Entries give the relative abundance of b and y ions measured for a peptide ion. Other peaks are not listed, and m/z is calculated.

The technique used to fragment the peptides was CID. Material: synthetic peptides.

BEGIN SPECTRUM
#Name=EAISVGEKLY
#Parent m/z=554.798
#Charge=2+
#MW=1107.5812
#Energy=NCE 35
    Peak m/z    INTENSITY          Ion
     979.546            2           y9
     927.515           59           b9
     908.509            7           y8
     814.430           22           b8
     795.425           38           y7
     708.393           17           y6
     686.336            4           b7
     609.324          100           y5
     500.271           10           b5
     490.277           12         y9^2
     464.261           74         b9^2
     454.758           21         y8^2
     423.260           21           y3
     407.719            4         b8^2
     401.203            3           b4
     398.216            3         y7^2
     354.700            3         y6^2
     314.171            8           b3
     295.165           18           y2
     201.087            9           b2
     182.081           28           y1
END SPECTRUM

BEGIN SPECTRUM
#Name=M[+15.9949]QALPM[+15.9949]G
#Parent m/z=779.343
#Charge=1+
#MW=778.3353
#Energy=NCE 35
    Peak m/z    INTENSITY          Ion
     704.311           13           b6
     632.307            2           y6
     557.275            2           b5
     504.249            6           y5
     460.222           88           b4
     433.212           12           y4
     347.138           41           b3
     320.127          100           y3
     276.101           12           b2
END SPECTRUM

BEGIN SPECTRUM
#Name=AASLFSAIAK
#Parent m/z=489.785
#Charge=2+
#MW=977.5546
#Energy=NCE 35
    Peak m/z    INTENSITY          Ion
     836.488           75           y8
     832.456            5           b9
     761.419           10           b8
     749.456           16           y7
     648.335            4           b7
     636.372          100           y6
     577.298            6           b6
     454.266            3         y9^2
     418.747           29         y8^2
     402.271           10           y4
     343.198           18           b4
     331.234            8           y3
     230.114           10           b3
     218.150           10           y2
     147.113            1           y1
     143.081            4           b2
END SPECTRUM

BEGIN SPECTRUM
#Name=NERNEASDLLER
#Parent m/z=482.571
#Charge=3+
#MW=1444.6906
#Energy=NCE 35
    Peak m/z    INTENSITY          Ion
    1029.460            2           b9
     916.375           10           b8
     803.426            8           y7
     801.349            5           b7
     732.389           73           y6
     714.317           25           b6
     666.331           24        y11^2
     645.357           47           y5
     643.279           22           b5
     636.297            6        b11^2
     601.810           31        y10^2
     571.775           38        b10^2
     530.330           32           y4
     523.759            8         y9^2
     515.233           48         b9^2
     514.237            6           b4
     466.738           20         y8^2
     458.691           67         b8^2
     417.246          100           y3
     402.217           14         y7^2
     401.178           27         b7^2
     400.194           10           b3
     366.698           24         y6^2
     357.662           57         b6^2
     323.182            5         y5^2
     322.143           21         b5^2
     304.162           36           y2
     265.668            5         y4^2
     257.622            3         b4^2
     244.093            6           b2
     209.126            2         y3^2
     200.601            5         b3^2
     175.119            5           y1
END SPECTRUM

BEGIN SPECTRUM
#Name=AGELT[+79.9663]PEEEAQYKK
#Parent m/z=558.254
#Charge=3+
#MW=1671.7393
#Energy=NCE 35
    Peak m/z    INTENSITY          Ion
    1398.546            1          b12
    1121.547            4           y9
    1036.387            2           b9
    1024.495            2           y8
     907.344            1           b8
     895.452            6           y7
     801.358           79        y13^2
     778.302            1           b7
     772.848           40        y12^2
     766.409           30           y6
     763.824           64        b13^2
     708.326          100        y11^2
     651.784           76        y10^2
     649.259            1           b6
     637.367            7           y5
     566.330            2           y4
     561.277            9         y9^2
     552.207           22           b5
     512.751           12         y8^2
     448.230           11         y7^2
     438.271            6           y3
     383.708            8         y6^2
     371.193           14           b4
     319.187            6         y5^2
     283.668            2         y4^2
     275.208            3           y2
     258.108           22           b3
END SPECTRUM